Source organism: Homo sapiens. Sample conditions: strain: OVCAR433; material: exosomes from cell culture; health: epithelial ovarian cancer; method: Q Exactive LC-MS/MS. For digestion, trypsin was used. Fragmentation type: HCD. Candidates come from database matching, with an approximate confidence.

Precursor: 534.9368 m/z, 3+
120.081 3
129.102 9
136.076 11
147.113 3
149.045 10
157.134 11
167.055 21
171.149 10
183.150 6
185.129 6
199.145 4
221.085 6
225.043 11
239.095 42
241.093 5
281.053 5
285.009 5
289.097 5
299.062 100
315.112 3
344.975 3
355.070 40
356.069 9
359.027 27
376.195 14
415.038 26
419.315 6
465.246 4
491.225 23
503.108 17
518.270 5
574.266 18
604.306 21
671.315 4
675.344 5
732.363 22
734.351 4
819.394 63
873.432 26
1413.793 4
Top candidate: IATC[+57.0215]QPLSGALDNSR (99%)
Mods: carbamidomethylation on C4
Error: +3.4 ppm
Cleavages seen: 9 of 14
Protein match: Prominin-2 (PROM2, Q8N271)
Position in protein: 753-767
Taxon: Homo sapiens
Precursor neutral mass: 1601.789 Da
Order not shown by the fragments: I1-A2, T3-Q5, N13-R15
Assigned peaks: 376.195 is y3, 491.225 is y4, 604.306 is y5, 675.344 is y6, 732.363 is y7, 819.394 is y8, 185.129 is b2, 574.266 is b5, 671.315 is b6, 157.134 is a2